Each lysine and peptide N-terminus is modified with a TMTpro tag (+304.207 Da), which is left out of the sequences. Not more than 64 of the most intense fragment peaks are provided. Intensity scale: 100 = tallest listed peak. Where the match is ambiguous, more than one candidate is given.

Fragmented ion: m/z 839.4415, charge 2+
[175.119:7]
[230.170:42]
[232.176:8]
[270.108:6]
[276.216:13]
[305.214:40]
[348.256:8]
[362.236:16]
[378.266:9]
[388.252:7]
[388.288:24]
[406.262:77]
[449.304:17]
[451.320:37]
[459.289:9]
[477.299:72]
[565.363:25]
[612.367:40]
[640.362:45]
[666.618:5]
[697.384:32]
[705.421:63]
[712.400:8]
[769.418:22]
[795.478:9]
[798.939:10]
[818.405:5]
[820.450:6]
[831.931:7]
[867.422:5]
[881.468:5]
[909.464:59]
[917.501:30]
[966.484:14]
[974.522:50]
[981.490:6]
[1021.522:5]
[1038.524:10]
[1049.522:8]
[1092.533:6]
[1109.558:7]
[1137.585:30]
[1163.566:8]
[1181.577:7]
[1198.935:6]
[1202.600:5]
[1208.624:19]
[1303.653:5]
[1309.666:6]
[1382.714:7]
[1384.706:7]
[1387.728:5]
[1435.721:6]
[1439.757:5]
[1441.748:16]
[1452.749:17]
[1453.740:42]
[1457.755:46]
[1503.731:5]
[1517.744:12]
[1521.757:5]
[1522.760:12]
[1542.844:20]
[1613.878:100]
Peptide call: TAYGPN[+0.9840]GM[+15.9949]NK - confident
Mods: deamidation on N6 and oxidation on M8
Error: -0.3 ppm
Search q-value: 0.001
Stretches of unproven order: P5-N6
Interpreted peaks: 270.108 (GPN[+0.9840] internal), 305.214 (cleaved tag), 378.266 (a1), 406.262 (b1), 449.304 (a2), 451.320 (y1), 459.289 (b2-H2O), 477.299 (b2), 565.363 (y2), 612.367 (a3), 640.362 (b3), 697.384 (b4), 705.421 (y4-CH4SO), 712.400 (y3), 769.418 (y4), 820.450 (y5-CH4SO), 867.422 (y5-NH3), 881.468 (a6), 909.464 (b6), 917.501 (y6-CH4SO), 966.484 (b7), 974.522 (y7-CH4SO), 1038.524 (y7), 1049.522 (b8-CH4SO), 1137.585 (y8-CH4SO), 1163.566 (b9-CH4SO), 1208.624 (y9-CH4SO)

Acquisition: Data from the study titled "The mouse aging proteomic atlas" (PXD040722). Sample species: Mus musculus. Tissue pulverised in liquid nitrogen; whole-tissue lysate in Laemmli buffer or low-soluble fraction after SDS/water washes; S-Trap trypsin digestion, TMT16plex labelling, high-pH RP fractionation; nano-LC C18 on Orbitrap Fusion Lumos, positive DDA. Experimental condition: strain: C57BL/6J; genotype: wild type; mixed in run: ages 6, 15, 24 and 30 months. The protease here was trypsin. Acquisition instrument: Orbitrap Fusion Lumos.